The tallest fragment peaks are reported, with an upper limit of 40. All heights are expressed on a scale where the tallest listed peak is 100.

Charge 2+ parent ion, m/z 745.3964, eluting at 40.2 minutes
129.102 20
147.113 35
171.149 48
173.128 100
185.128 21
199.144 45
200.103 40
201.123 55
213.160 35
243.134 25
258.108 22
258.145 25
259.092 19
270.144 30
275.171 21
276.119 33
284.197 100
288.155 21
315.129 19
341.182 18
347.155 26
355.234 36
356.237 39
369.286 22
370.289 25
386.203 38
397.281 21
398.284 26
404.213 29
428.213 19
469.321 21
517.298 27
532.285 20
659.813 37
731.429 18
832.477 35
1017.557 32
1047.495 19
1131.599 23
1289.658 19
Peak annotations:
y1 147.11
y2 275.17
y3 404.21
y4 517.30
y6 731.43
y7 832.48
y9 1017.56
y10 1131.60
y12 1289.66
b2 201.12
b3 288.16
y1-18 129.10
y2-17 258.15
y3-18 386.20
b3-18 270.14
b4-18 341.18
a2 173.13
int(IE) 243.13
int(EQ) 258.11
Leading candidate: SLSANGQTTLIEQK (confident, 99%)
Modifications: none; Molecular formula: C62H108N18O24; Matched intensity: 47%; Bonds covered: 10 of 13; Protein: Asparagine synthetase [glutamine-hydrolyzing] (PLOB_00033941, A0ABN8P4I4); Residues: 675-688; Protein's organism: Porites lobata; Precursor neutral mass: 1488.778 Da; Specificity: one end was not made by the enzyme; Order taken from the database: S1-L2, G6-Q7, T9-L10

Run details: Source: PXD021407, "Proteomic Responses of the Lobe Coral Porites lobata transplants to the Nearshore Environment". Sampled organism(s): Porites lobata. Digestion enzyme: trypsin. The peptide ions were fragmented by HCD; the mass spectrometer was Q Exactive.